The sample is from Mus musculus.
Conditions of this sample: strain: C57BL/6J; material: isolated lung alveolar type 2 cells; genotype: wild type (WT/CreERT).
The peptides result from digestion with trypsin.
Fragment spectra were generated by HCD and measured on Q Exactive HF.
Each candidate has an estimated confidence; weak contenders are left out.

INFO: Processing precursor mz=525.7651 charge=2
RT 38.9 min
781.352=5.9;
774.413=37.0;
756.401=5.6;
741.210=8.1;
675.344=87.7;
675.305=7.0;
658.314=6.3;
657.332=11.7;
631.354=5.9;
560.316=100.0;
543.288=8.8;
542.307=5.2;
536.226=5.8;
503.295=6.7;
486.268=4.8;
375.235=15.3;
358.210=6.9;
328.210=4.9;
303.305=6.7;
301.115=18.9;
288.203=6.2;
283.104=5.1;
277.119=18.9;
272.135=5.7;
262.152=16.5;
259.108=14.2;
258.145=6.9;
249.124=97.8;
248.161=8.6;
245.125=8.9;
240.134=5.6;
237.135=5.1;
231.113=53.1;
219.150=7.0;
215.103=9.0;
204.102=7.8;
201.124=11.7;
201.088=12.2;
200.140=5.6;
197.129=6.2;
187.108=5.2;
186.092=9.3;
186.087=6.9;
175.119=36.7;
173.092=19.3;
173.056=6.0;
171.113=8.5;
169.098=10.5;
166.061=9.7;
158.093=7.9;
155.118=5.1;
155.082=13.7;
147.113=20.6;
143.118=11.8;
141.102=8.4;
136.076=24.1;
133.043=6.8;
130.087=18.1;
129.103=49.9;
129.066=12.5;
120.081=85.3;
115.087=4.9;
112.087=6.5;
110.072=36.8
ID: EFVDGQISR
Certainty: 99%
Modified residues: none | Elemental formula: C45H71N13O16 | Theoretical neutral mass: 1049.5142 Da | Precursor mass error: +1.4 ppm | Backbone bonds with an ion: 7 of 8 | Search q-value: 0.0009 | Residues the ladder does not order: E1-F2
Marked peaks:
175.12,y1
262.15,y2
375.24,y3
503.30,y4
560.32,y5
675.34,y6
774.41,y7
277.12,b2
158.09,y1-NH3
245.13,y2-NH3
358.21,y3-NH3
486.27,y4-NH3
542.31,y5-H2O
543.29,y5-NH3
657.33,y6-H2O
658.31,y6-NH3
756.40,y7-H2O
259.11,b2-H2O
249.12,a2
173.06,DG internal
186.09,GQ internal
187.11,VD-CO internal
201.12,IS internal
215.10,VD internal
301.12,DGQ internal
112.09,Imm-R-NH3
120.08,Imm-F